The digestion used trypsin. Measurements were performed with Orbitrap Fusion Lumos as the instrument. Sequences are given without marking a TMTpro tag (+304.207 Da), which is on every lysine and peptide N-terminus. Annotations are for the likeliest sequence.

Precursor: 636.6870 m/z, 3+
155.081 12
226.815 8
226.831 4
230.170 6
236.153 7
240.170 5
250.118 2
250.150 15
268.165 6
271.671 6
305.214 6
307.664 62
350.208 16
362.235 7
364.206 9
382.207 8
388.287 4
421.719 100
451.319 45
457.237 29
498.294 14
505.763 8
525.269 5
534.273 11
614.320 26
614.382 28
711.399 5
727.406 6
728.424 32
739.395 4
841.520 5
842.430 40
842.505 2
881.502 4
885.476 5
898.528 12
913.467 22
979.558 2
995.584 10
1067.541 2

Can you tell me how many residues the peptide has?
12 residues long.

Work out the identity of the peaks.
mz,ion
451.319,y1
614.382,y2
728.424,y3
898.528,y5
995.584,y6
498.294,y6++
362.235,b1
250.150,b2++
614.320,b3
307.664,b3++
727.406,b4
364.206,b4++
842.430,b5
421.719,b5++
913.467,b6
457.237,b6++
505.763,b7++
1067.541,b8
534.273,b8++
711.399,y3-NH3
881.502,y5-NH3
525.269,b8-H2O++
885.476,a6
155.081,int(PG)
268.165,int(PGL)
382.207,int(PGLN)
305.214,tag ion

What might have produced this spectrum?
1) GHDIDAPGLNYK: firm

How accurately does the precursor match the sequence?
The theoretical value, m/z 636.6872, yields a relative error of -0.3 ppm.

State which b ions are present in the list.
b1, b2, b3, b4, b5, b6, b7 and b8.

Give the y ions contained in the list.
y1, y2, y3, y5 and y6.